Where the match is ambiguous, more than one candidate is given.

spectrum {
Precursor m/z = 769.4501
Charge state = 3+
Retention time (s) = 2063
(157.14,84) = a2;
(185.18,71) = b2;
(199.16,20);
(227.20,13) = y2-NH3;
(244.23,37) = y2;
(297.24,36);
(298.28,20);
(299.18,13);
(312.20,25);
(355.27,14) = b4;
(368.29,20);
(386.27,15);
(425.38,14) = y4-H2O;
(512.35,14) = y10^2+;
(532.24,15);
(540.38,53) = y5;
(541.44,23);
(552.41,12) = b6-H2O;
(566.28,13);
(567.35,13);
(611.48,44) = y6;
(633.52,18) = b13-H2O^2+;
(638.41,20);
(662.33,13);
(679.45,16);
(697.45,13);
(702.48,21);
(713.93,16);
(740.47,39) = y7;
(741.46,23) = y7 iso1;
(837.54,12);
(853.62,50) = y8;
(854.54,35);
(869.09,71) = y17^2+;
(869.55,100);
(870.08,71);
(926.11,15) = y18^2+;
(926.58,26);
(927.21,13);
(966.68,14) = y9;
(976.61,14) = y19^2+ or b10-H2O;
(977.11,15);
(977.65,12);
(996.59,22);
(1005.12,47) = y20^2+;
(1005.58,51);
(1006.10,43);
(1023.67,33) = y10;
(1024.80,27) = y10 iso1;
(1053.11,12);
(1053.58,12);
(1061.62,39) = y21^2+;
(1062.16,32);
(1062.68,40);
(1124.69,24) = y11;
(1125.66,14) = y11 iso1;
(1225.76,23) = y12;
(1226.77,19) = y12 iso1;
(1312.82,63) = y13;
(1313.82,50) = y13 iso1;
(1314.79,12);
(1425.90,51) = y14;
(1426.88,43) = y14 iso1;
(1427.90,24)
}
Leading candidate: ALIGTNPTIISTTGIIEAPAKPK, probability 0.99
Elemental formula: C104H180N26O32
Precursor mass error: +1.2 ppm
Matched intensity: 55%
Backbone bonds with an ion: 16 of 22
Source protein: Uncharacterized protein (Nmar_0677, A9A484)
Order not fixed by the main ion series: A1-L2, P7-I9, P19-K21, P22-K23

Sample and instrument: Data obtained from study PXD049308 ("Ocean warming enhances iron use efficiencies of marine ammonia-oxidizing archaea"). Species of origin: Nitrosopumilus maritimus SCM1. Sample details: strain: SCM1; material: whole cells; medium: trace metal clean medium with 1 mM ammonia. Protein digestion was performed with trypsin. Tandem mass spectra were obtained on Orbitrap Fusion. Fragment masses are of low resolution, good to about 0.5 m/z.